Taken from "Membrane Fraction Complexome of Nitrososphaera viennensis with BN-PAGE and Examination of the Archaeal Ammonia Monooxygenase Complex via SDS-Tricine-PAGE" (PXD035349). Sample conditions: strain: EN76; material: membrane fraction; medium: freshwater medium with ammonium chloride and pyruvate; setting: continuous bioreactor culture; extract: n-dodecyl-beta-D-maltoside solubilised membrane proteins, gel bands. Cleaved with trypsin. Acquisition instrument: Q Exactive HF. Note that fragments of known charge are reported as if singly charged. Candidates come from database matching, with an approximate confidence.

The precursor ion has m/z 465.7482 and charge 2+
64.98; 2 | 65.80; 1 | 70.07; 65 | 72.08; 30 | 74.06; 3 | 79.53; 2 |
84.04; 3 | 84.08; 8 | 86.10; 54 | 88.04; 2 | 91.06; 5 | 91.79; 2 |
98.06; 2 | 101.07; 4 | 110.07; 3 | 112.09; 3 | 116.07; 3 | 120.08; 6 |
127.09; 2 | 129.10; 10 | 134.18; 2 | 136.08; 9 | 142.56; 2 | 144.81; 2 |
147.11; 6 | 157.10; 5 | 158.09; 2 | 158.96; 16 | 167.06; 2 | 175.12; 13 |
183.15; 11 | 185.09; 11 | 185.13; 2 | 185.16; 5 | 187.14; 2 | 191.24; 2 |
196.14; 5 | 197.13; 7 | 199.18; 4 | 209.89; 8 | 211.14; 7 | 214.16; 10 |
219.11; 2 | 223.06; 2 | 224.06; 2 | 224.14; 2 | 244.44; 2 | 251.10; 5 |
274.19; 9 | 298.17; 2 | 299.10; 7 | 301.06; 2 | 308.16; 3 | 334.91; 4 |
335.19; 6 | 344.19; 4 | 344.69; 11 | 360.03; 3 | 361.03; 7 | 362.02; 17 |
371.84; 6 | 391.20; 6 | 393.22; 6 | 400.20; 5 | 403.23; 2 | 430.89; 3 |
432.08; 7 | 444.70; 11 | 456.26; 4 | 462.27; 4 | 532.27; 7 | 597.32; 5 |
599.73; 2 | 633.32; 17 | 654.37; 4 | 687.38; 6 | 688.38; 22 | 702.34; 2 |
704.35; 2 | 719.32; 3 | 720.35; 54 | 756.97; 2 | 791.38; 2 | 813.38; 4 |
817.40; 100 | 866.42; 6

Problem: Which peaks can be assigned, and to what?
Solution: 175.12 [y1 +R]; 274.19 [y2 +V]; 403.23 [y3 +E]; 532.27 [y4 +E]; 633.32 [y5 +T]; 720.35 [y6 +S]; 817.40 [y7 +P]; 211.14 [b2 +LP]; 298.17 [b3 +S]; 158.09 [y1-NH3]; 308.16 [y5-H2O++]; 702.34 [y6-H2O]; 400.20 [y7-H2O++]; 183.15 [a2]; 157.10 [internal PS-CO]; 185.09 [internal PS]; 70.07 [Imm-P]; 72.08 [Imm-V]; 74.06 [Imm-T]; 84.04 [Imm-E-H2O]; 86.10 [Imm-L/I]; 112.09 [Imm-R-NH3]

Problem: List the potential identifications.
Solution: LPSTEEVR
Chance of being right: 99%